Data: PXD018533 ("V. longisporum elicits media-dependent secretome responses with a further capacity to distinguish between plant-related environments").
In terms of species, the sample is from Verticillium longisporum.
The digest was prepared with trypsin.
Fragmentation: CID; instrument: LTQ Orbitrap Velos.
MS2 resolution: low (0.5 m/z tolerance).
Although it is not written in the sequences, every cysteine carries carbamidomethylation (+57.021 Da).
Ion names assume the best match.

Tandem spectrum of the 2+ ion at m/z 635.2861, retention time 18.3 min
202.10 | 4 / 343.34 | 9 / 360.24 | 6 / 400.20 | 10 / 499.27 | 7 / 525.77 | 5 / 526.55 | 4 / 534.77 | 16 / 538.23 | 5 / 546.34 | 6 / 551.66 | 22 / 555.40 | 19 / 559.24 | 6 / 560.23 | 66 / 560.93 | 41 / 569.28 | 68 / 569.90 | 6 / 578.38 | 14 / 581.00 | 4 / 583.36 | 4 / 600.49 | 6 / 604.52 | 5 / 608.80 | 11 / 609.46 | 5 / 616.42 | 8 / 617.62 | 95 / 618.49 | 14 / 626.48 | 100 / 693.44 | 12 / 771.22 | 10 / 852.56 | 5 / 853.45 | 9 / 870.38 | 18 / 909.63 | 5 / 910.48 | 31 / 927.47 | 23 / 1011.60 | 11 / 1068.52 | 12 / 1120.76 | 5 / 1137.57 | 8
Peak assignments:
202.10 → b2
343.34 → y3
360.24 → b4
400.20 → b5-NH3 or y4
499.27 → y5
525.77 → y11-H2O++
534.77 → y11++
559.24 → b6-H2O
560.23 → b6-NH3
569.28 → b12++ or y12-H2O++
578.38 → y12++
626.48 → parent-H2O++
693.44 → y7
771.22 → b8
853.45 → y8
870.38 → b9
910.48 → y9
927.47 → b10
1011.60 → y10
1068.52 → y11
Best hit: NSGTGCGHVGPIN
Certainty: 99%
Alternatives: none
Molecular formula: C50H80N18O19S
Calculated mass: 1268.5568 Da
Precursor mass error: +0.7 ppm
Matched intensity: 61%
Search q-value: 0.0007
Residues the ladder does not order: G7-H8, P11-N13